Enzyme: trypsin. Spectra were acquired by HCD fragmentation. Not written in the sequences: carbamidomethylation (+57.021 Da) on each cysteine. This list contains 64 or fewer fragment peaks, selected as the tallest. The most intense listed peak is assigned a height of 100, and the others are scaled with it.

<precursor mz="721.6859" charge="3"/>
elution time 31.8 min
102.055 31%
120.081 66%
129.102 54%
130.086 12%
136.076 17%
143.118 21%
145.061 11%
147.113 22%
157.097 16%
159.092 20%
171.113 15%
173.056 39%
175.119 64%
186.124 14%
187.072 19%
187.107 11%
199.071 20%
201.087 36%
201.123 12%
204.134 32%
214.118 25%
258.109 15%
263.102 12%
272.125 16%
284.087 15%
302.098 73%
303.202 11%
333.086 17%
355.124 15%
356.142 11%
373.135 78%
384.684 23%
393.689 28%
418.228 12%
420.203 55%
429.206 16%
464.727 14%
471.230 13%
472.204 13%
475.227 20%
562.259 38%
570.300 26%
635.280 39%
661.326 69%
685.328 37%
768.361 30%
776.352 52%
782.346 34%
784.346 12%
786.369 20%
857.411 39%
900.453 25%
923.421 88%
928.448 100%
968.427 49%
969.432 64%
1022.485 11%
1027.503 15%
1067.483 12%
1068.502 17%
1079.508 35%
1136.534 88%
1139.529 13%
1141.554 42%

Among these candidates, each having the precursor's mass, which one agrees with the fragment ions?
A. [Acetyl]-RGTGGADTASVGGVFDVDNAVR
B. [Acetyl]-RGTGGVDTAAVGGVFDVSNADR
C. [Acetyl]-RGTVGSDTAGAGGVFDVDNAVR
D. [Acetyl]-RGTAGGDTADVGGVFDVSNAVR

B, namely [Acetyl]-RGTGGVDTAAVGGVFDVSNADR.

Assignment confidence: 99%
Interpreted peaks:
928.448: b10
923.421: y8
1136.534: y11
661.326: y6
120.081: Imm-F
175.119: y1
420.203: b9-H2O++
129.102: int(GV-CO)
776.352: y7
1141.554: b13
857.411: b9
562.259: y5
685.328: b7
1079.508: y10
768.361: b8-H2O
393.689: b8++
570.300: b6
900.453: a10
214.118: int(GGV)
384.684: b8-H2O++
143.118: int(AV-CO)
786.369: b8
475.227: y4
187.072: int(AD)
157.097: int(GV)
429.206: b9++
272.125: int(GVD)
171.113: int(AV)
1027.503: b11
464.727: b10++
471.230: b5
263.102: int(FD)
1022.485: y9
187.107: int(VS)